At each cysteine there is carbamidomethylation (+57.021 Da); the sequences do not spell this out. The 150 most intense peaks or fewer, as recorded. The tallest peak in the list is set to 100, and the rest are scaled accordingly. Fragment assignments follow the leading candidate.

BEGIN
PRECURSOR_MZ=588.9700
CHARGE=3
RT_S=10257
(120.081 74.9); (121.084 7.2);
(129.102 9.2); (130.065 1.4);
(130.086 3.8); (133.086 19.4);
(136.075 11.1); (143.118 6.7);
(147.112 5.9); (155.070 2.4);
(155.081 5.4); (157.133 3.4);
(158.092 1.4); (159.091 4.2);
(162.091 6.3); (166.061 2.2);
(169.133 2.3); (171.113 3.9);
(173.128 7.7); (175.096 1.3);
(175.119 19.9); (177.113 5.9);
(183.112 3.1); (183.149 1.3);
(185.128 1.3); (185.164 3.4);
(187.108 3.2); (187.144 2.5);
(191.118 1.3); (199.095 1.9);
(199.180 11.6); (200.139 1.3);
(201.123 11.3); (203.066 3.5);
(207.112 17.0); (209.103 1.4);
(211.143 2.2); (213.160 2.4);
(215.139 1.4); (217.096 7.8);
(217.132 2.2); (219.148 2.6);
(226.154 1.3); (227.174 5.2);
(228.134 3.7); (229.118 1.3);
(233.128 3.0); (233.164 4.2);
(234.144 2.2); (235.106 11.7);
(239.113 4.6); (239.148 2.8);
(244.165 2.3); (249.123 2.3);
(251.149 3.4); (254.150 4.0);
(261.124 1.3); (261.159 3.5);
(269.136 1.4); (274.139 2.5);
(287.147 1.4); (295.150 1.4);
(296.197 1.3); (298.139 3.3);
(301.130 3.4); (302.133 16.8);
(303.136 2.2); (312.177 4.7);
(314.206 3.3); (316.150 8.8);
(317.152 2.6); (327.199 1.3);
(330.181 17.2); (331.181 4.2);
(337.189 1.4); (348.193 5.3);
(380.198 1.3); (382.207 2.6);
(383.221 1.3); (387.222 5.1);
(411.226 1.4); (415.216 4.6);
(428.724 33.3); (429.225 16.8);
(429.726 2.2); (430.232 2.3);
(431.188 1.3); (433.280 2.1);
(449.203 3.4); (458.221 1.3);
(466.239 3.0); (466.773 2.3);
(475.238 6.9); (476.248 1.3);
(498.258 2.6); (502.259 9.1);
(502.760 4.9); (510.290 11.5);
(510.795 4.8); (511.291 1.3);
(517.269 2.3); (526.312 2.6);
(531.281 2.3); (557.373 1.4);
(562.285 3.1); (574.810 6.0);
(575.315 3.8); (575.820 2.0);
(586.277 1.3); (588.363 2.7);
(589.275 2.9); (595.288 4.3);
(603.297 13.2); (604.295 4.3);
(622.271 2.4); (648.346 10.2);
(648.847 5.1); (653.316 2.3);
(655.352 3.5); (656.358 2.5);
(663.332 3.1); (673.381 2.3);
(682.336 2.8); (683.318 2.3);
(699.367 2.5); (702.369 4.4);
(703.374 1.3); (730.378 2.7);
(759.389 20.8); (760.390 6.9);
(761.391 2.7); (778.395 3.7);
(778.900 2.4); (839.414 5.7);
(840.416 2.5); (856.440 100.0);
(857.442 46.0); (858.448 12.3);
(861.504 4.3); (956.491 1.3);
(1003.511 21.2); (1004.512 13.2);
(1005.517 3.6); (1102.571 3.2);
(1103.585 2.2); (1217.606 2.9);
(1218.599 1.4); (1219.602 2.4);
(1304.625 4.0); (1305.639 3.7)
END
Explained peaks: 175.12 -> y1 +R | 312.18 -> y2 +H | 475.24 -> y3 +Y | 603.30 -> y4 +Q | 702.37 -> y5 +V | 759.39 -> y6 +G | 380.20 -> y6(2+) | 856.44 -> y7 +P | 428.72 -> y7(2+) | 1003.51 -> y8 +F | 502.26 -> y8(2+) | 1102.57 -> y9 +V | 1217.61 -> y10 +D | 1304.63 -> y11 +S | 235.11 -> b2 +FS | 348.19 -> b3 +L | 663.33 -> b6 +LSD | 158.09 -> y1-NH3 | 295.15 -> y2-NH3 | 458.22 -> y3-NH3 | 586.28 -> y4-NH3 | 839.41 -> y7-NH3 | 217.10 -> b2-H2O | 330.18 -> b3-H2O | 207.11 -> a2 | 155.08 -> int(PG) | 173.13 -> int(SL-CO) | 183.11 -> int(SL-H2O) | 199.18 -> int(LL-CO) | 200.14 -> int(VQ-CO) | 201.12 -> int(SL) | 203.07 -> int(SD) | 227.17 -> int(LL) | 228.13 -> int(VQ) | 254.15 -> int(PGV) | 296.20 -> int(SLL-H2O) | 298.14 -> int(LSD-H2O) | 301.13 -> int(YH) | 302.13 -> int(SDV) | 314.21 -> int(SLL) | 316.15 -> int(LSD) | 382.21 -> int(PGVQ) | 415.22 -> int(LSDV) | 449.20 -> int(SDVF) | 120.08 -> F immonium | 136.08 -> Y immonium | 121.08 -> F immonium+i | 303.14 -> int(SDV)+i | 317.15 -> int(LSD)+i | 331.18 -> b3-H2O+i | 429.23 -> y7(2+)+i | 429.73 -> y7(2+)+2i | 502.76 -> y8(2+)+i | 604.30 -> y4+i | 703.37 -> y5+i | 760.39 -> y6+i | 761.39 -> y6+2i | 840.42 -> y7-NH3+i | 857.44 -> y7+i | 858.45 -> y7+2i | 1004.51 -> y8+i | 1005.52 -> y8+2i | 1218.60 -> y10+i | 1305.64 -> y11+i
Hits:
1) FSLLSDVFPGVQYHR: 0.99
Mods: none | Monoisotopic mass: 1763.8995 Da | Share of listed intensity explained: 70% | Cleavages seen: 13 of 14 | From protein: Cytoplasmic dynein 1 heavy chain 1 (DYNC1H1, Q14204) | Location: 2158-2172 | Protein's organism: Homo sapiens | Measured neutral mass: 1763.888 Da

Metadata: The sample derives from Homo sapiens. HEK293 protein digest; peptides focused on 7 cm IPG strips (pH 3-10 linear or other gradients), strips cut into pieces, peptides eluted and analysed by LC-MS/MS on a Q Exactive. Experimental condition: run type: fraction series; strain: HEK293; material: cells; dose: 250 µg peptide; fraction: 06. The spectra were recorded with HCD fragmentation.